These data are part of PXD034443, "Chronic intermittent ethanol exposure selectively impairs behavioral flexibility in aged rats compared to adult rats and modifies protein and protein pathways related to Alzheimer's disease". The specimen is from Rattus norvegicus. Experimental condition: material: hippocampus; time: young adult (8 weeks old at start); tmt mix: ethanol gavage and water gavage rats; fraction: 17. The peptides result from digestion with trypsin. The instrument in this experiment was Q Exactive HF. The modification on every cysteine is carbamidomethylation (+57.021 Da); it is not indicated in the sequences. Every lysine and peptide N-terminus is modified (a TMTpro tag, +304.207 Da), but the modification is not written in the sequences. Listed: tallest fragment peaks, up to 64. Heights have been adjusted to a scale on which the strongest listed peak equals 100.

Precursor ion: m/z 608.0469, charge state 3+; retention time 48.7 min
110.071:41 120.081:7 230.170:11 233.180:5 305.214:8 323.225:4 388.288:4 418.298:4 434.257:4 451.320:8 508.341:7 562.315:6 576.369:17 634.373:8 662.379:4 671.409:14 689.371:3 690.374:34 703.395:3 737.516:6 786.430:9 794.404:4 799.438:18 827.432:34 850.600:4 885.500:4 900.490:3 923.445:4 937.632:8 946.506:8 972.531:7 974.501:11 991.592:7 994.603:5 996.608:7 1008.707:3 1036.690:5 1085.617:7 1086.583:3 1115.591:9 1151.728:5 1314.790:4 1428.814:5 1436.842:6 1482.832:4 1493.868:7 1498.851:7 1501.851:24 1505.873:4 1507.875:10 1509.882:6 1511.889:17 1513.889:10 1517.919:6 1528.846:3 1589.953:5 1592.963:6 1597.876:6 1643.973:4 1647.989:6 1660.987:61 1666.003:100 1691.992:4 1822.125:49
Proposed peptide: KLSDVYGK (65%); else KLSDYVGK (10%); else none of these (25%)
Observed mass: 1821.119 Da
Fragment annotation for the leading candidate:
| m/z | ion |
|---|---|
| 1822.125 | prec |
| 576.369 | b5^2 |
| 671.409 | y3 |
| 305.214 | tag ion |
| 937.632 | b3 |
| 451.320 | y1 |
| 1085.617 | y7 |
| 972.531 | y6 |
| 508.341 | y2 |
| 737.516 | b1 |
| 1151.728 | b5 |
| 850.600 | b2 |
| 885.500 | y5 |
| 1314.790 | b6 |